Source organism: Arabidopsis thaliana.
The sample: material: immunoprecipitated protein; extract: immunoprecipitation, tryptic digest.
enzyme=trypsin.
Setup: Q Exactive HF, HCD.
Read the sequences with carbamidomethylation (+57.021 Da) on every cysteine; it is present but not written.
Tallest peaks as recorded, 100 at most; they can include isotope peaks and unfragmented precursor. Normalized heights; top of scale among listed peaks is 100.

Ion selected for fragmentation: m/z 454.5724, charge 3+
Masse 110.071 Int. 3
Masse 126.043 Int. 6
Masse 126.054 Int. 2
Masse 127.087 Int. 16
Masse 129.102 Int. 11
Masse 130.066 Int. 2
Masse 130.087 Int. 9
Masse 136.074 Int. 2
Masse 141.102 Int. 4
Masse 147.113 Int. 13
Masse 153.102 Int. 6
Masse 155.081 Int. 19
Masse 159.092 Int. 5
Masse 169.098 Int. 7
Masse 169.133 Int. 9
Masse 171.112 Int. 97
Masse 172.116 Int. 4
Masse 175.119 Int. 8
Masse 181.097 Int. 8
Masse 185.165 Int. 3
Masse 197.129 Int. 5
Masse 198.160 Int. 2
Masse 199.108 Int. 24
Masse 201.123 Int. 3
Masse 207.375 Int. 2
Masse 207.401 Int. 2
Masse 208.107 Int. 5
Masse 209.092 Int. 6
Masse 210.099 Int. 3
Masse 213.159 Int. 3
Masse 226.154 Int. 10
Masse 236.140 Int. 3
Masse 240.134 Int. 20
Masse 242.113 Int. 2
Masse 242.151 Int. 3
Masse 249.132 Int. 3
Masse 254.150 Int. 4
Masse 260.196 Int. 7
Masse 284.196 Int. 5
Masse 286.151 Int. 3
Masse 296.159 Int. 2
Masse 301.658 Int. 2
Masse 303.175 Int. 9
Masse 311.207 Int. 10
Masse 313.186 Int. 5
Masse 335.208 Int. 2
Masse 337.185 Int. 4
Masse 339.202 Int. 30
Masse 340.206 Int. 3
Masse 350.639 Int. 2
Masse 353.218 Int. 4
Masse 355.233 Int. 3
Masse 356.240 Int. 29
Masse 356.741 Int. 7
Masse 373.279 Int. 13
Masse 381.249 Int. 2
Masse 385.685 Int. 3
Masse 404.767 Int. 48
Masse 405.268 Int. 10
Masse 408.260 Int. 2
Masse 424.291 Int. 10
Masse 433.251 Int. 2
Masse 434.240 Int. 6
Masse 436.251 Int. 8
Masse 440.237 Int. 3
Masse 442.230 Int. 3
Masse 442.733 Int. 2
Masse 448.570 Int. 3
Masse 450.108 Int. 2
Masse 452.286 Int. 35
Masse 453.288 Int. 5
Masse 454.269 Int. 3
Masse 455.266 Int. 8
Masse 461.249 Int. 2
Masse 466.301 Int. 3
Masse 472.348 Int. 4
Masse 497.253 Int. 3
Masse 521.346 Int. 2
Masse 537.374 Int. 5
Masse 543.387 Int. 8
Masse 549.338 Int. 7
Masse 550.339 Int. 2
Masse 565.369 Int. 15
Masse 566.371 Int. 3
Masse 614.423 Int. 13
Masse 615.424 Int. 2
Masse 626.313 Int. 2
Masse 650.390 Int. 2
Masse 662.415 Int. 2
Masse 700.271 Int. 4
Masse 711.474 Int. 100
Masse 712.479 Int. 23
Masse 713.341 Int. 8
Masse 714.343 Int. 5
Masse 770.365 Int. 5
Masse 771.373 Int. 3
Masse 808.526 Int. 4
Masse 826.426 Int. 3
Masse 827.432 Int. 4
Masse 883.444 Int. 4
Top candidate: no reliable match